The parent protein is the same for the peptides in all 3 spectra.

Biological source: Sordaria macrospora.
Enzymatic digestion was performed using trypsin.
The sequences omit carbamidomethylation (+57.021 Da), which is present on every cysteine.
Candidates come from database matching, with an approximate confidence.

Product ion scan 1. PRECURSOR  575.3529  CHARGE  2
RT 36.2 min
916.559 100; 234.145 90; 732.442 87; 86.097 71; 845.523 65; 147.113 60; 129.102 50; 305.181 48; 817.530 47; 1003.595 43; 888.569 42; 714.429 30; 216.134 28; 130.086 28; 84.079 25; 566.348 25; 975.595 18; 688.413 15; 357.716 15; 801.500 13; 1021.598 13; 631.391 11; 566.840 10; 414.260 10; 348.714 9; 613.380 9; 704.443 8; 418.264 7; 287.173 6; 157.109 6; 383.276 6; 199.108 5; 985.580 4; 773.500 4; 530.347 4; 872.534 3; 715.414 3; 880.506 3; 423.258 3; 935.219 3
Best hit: RLIFTTIASK (almost certain)
Ions assigned: 84.08 is immonium K-NH3, 86.10 is immonium L/I, 129.10 is y1-H2O+, 130.09 is y1-NH3+, 147.11 is y1+, 216.13 is y2-H2O+, 234.15 is y2+, 287.17 is y3-H2O+, 305.18 is y3+, 357.72 is b6-H2O++, 383.28 is b3+, 414.26 is b7-H2O++, 418.26 is y4+, 530.35 is b4+, 566.35 is prec-H2O++, 566.84 is prec-NH3++, 613.38 is b5-H2O+, 631.39 is b5+, 704.44 is a6+, 714.43 is b6-H2O+, 715.41 is b6-NH3+, 732.44 is b6+, 817.53 is a7+, 845.52 is b7+, 880.51 is y8+, 888.57 is a8+, 916.56 is b8+, 975.60 is y9-H2O+, 985.58 is b9-H2O+, 1003.60 is b9+

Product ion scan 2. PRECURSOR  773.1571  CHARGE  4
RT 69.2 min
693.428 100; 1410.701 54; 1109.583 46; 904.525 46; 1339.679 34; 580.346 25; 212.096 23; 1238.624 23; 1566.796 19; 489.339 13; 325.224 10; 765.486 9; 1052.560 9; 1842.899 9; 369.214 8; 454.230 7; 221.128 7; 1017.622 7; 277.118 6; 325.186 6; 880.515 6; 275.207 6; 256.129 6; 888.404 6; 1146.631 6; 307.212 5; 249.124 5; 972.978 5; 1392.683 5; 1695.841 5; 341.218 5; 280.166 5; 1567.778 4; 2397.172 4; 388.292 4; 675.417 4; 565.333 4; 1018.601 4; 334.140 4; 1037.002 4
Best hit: KPVPSAIPNIETFEGVATEGGDDYITLKK (almost certain)
Ions assigned: 221.13 is internal TF-CO, 249.12 is internal TF, 256.13 is internal PSA, 275.21 is y2+, 277.12 is internal FE, 307.21 is b3-H2O+, 325.19 is internal IPN, 325.22 is b3+, 334.14 is internal FEG, 369.21 is internal PSAI, 388.29 is y3+, 454.23 is internal PNIE, 489.34 is y4+, 565.33 is internal PVPSAI, 580.35 is b6+, 675.42 is b7-H2O+, 693.43 is b7+, 765.49 is y6+, 880.52 is y7+, 904.53 is b9+, 1037.00 is y19++, 1052.56 is y9+, 1109.58 is y10+, 1238.62 is y11+, 1339.68 is y12+, 1410.70 is y13+, 1566.80 is y15+, 1695.84 is y16+, 1842.90 is y17+, 2397.17 is y22+

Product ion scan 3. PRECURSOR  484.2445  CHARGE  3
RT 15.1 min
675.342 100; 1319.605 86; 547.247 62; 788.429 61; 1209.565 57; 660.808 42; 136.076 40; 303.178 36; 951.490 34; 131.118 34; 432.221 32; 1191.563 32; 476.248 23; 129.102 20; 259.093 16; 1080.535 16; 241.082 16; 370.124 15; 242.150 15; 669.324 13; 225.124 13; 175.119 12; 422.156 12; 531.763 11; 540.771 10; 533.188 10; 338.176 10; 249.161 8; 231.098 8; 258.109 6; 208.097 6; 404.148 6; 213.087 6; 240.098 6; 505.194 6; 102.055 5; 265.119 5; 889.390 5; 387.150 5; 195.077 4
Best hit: LQEEYIKDEQR (almost certain)
Ions assigned: 102.06 is immonium E, 136.08 is immonium Y, 175.12 is y1+, 225.12 is b2-NH3+, 231.10 is internal EE-CO, 240.10 is internal QE-H2O, 241.08 is internal EE-H2O, 242.15 is b2+, 258.11 is internal QE, 259.09 is internal EE, 265.12 is y4-H2O++, 303.18 is y2+, 338.18 is y5++, 387.15 is internal QEE, 404.15 is internal EEY-H2O, 422.16 is internal EEY, 432.22 is y3+, 476.25 is y7++, 531.76 is y8-H2O++, 540.77 is y8++, 547.25 is y4+, 660.81 is y10-NH3++, 669.32 is y10++, 675.34 is y5+, 788.43 is y6+, 951.49 is y7+, 1080.54 is y8+, 1191.56 is y9-H2O+, 1209.57 is y9+

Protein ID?
26S proteasome regulatory subunit 6B homolog (SMACR_03700, A0A8S9A389).

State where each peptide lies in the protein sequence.
KPVPSAIPNIETFEGVATEGGDDYITLKK (18-46), LQEEYIKDEQR (56-66), RLIFTTIASK (343-352).

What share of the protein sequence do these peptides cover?
50 of the 421 residues, or 12%.